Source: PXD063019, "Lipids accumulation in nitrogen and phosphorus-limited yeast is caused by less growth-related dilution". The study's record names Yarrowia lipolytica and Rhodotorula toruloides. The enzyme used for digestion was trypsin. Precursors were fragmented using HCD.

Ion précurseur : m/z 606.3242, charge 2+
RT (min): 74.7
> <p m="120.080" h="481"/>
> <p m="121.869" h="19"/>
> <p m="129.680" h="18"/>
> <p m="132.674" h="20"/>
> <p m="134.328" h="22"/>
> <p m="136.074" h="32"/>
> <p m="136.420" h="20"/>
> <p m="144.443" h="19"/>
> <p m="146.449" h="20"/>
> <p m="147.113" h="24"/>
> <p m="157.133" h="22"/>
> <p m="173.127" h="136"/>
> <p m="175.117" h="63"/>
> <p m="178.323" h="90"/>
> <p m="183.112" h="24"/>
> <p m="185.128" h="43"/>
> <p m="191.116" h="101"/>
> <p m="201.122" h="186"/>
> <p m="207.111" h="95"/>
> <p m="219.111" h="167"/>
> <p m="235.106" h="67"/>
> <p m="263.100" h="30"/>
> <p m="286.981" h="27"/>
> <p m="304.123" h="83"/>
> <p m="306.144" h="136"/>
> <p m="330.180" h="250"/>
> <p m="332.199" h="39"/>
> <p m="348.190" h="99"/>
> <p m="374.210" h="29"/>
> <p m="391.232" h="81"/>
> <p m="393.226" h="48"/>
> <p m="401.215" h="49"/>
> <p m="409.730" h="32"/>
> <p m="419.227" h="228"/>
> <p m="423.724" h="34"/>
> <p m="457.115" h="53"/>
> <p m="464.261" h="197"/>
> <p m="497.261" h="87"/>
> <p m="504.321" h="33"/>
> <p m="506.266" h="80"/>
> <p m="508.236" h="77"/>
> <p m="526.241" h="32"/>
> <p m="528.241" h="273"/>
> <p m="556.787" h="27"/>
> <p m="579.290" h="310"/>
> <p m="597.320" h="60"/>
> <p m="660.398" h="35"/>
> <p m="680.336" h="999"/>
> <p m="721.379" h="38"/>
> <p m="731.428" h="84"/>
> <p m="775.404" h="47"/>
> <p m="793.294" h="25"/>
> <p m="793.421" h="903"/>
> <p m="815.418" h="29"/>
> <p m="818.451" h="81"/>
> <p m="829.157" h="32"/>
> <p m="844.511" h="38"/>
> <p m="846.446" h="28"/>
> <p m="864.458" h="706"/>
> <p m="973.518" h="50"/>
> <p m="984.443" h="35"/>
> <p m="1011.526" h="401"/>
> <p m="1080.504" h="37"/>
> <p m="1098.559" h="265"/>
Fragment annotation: 680.336: y6; 793.421: y7; 864.458: y8; 120.080: F immonium; 1011.526: y9; 579.290: y5; 1098.559: y10; 330.180: b3-H2O; 419.227: b4; 464.261: y4; 201.122: b2; 219.111: internal-FA; 306.144: internal-SFA; 173.127: a2; 191.116: internal-FA-CO; 348.190: b3; 207.111: internal-SF-CO; 497.261: y9-H2O++; 391.232: a4; 506.266: y9++; 235.106: internal-SF; 175.117: y1; 597.320: precursor-H2O++; 401.215: b4-H2O; 393.226: y3; 775.404: y7-H2O; 185.128: internal-AL; 332.199: internal-FAL; 423.724: y8-H2O++; 846.446: y8-H2O; 183.112: b2-H2O; 157.133: internal-AL-CO
Candidate peptides:
1) LSFALTDAAFR [99%]
PTMs: none
Mass error: -0.6 ppm
Share of listed intensity explained: 81%
Backbone bonds with an ion: 9 of 10
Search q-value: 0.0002
Precursor neutral mass: 1210.634 Da
Order taken from the database: A9-F10